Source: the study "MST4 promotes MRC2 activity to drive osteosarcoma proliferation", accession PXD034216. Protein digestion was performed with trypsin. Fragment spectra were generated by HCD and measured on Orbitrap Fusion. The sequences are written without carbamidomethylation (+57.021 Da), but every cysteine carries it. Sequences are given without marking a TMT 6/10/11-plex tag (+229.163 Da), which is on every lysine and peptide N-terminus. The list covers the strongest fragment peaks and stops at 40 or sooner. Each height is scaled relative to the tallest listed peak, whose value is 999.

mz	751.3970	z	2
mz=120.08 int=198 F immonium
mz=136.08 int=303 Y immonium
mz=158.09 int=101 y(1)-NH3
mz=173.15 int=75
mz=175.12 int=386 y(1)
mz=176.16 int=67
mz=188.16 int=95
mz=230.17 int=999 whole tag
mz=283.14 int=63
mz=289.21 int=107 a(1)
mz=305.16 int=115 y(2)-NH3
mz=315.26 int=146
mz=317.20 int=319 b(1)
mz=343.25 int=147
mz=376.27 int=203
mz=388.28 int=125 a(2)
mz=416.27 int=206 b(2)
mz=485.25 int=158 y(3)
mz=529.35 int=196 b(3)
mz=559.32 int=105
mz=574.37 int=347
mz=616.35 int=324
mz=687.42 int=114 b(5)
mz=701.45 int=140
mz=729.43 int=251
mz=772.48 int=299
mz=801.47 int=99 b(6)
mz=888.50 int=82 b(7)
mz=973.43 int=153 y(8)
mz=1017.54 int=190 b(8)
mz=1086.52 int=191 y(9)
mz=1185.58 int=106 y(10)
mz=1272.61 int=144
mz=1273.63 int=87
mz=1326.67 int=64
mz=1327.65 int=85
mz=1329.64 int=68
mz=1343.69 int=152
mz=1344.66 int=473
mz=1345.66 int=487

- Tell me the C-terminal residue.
  That is arginine (R).

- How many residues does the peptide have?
  Number of residues: 11.

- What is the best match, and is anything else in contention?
  SVLSANSEYFR
Probability correct: 99%
Other candidates: none

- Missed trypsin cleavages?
  No missed sites.

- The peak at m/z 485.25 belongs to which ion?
  Ion: y(3). m/z: 485.25. Corresponds to the last 3 residues (YFR), charge 1+.

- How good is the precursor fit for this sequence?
  theoretical_mz=751.3961; error=+1.3 ppm.